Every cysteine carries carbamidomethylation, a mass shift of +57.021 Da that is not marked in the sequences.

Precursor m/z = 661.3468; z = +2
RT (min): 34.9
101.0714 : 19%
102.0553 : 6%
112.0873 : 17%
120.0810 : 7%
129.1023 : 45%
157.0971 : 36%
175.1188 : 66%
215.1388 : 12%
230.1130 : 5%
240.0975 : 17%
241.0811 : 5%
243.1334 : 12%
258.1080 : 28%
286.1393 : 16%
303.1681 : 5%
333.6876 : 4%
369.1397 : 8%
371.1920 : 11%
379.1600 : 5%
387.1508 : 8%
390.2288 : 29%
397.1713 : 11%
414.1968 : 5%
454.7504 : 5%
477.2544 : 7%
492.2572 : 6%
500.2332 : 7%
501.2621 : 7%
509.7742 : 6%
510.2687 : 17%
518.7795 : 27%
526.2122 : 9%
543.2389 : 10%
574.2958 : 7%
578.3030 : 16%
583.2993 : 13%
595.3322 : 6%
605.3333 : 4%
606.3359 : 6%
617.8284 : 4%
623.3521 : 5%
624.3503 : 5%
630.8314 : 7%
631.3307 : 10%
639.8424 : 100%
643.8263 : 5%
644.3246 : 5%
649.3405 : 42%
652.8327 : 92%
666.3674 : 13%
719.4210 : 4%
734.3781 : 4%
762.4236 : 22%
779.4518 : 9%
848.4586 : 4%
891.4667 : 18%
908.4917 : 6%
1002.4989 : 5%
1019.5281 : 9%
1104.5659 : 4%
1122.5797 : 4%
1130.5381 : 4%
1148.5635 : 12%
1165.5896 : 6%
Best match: [Carbamyl]-LEQEIATYRR [near certain, 99%]
Mods: carbamylation on the N-terminus | Chemical formula: C56H92N18O19 | Monoisotopic mass: 1320.6786 Da | Share of listed intensity explained: 78% | Precursor neutral mass: 1320.679 Da | Residues the ladder does not order: T7-R9
Identified fragments:
652.8327: precursor-NH3²⁺
175.1188: y1
129.1023: a1
649.3405: y5-NH3
157.0971: b1
390.2288: y6²⁺
258.1080: internal-EQ
518.7795: y8²⁺
762.4236: y6-NH3
101.0714: Q immonium
891.4667: y7-NH3
240.0975: internal-EQ-H2O
510.2687: y8-NH3²⁺
112.0873: R-NH3 immonium
578.3030: y4-NH3
286.1393: b2
583.2993: y9²⁺
666.3674: y5
243.1334: internal-EI
1148.5635: y9-NH3
215.1388: internal-EI-CO
371.1920: internal-QEI
397.1713: b3-NH3
543.2389: b4
526.2122: b4-NH3
779.4518: y6
1019.5281: y8-NH3
369.1397: internal-EQE-H2O
387.1508: internal-EQE
574.2958: b9²⁺
500.2332: internal-EQEI
477.2544: y3-NH3
102.0553: E immonium
492.2572: internal-ATYR
509.7742: y8-H2O²⁺
595.3322: y4
908.4917: y7
1165.5896: y9
414.1968: b3
454.7504: y7²⁺
230.1130: internal-EQ-CO
333.6876: y5²⁺
1130.5381: b9-NH3

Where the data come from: Source organism: Homo sapiens. The sample: material: lung tissue; clinical group: lung squamous cell carcinoma tumor; method: label-free LC-MS/MS, Q Exactive, basic reversed-phase fractionation; fraction: bRPLC fraction 09. Protease for the digest: trypsin. Peptides were fragmented with HCD.